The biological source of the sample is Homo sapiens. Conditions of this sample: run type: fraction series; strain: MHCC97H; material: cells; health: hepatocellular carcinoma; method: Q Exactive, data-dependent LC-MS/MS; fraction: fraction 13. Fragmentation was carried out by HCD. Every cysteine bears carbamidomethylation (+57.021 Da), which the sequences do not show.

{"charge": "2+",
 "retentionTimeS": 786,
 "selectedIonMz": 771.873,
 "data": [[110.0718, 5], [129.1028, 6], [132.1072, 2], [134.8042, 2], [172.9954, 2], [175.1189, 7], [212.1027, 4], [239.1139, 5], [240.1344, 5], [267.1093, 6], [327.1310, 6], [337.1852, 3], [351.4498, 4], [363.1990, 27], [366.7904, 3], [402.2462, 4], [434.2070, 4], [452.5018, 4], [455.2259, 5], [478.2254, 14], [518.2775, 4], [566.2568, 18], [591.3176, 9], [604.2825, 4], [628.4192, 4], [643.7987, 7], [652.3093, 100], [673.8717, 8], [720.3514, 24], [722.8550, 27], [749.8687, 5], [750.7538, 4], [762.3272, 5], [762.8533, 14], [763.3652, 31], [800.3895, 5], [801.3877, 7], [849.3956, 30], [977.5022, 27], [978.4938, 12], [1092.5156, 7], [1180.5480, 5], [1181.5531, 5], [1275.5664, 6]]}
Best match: [-17.0265]-QKPNDKEEIDTSR
How sure: 99%
Intensity explained: 62%
Organism: Homo sapiens
Neutral mass: 1541.731 Da
Residues whose order the peaks leave open: Q1-K2, E8-I9, T11-S12
Fragment ions:
- 175.1189: y1
- 212.1027: int(PN)
- 240.1344: b2
- 327.1310: int(PND)
- 337.1852: b3
- 363.1990: y3
- 434.2070: b4-NH3
- 455.2259: int(KPND)
- 478.2254: y4
- 566.2568: b5
- 643.7987: y11-NH3++
- 652.3093: y11++
- 720.3514: y6
- 763.3652: p-NH3++
- 849.3956: y7
- 1092.5156: y9
- 1180.5480: b10
- 1181.5531: b10 iso1